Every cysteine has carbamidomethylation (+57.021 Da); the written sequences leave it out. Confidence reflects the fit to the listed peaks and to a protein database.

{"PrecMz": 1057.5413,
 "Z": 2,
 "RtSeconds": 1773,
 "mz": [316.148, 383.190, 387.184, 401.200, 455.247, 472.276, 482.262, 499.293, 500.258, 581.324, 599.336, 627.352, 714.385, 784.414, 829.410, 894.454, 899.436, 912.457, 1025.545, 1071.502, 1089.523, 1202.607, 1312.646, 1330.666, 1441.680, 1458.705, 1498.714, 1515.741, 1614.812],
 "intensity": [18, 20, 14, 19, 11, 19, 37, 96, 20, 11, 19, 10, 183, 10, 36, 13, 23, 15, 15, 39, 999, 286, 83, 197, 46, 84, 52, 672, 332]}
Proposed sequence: ALSEVVGQQLPYDSQPQVR
Confidence in the match: 0.99
PTMs: none
Molecular formula: C92H148N26O31
Theoretical neutral mass: 2113.0804 Da
Matched intensity: 92%
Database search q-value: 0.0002
Protein: 4Fe-4S Mo/W bis-MGD-type domain-containing protein (PPAR00522_LOCUS2517, A0A7S0YAQ0)
Location: 354-372
Residues the ladder does not order: A1-E4, G7-Q8, P11-Y12, P16-R19
Assigned peaks:
m/z 499.29: y(4)
m/z 627.35: y(5)
m/z 714.39: y(6)
m/z 829.41: y(7)
m/z 1089.52: y(9)
m/z 1202.61: y(10)
m/z 1330.67: y(11)
m/z 1515.74: y(13)
m/z 1614.81: y(14)
m/z 401.20: b(4)
m/z 599.34: b(6)
m/z 784.41: b(8)
m/z 1025.55: b(10)
m/z 1312.65: y(11)-H2O
m/z 1498.71: y(13)-NH3
m/z 383.19: b(4)-H2O
m/z 482.26: b(5)-H2O
m/z 581.32: b(6)-H2O
m/z 894.45: b(9)-H2O
m/z 316.15: int SEV

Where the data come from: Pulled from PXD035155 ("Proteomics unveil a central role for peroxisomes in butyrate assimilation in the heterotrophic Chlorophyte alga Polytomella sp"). Species: Polytomella sp. SAG 198.80. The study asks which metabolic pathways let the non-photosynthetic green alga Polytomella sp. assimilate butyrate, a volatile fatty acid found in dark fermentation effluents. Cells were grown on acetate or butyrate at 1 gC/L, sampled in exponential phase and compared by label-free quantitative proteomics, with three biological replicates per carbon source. Sample details: strain: SAG 198.80; material: cells; medium: HAP medium with acetate (1 gC/L); time: exponential growth phase. Protein cleavage by trypsin. Mass spectrometer: Q Exactive HF.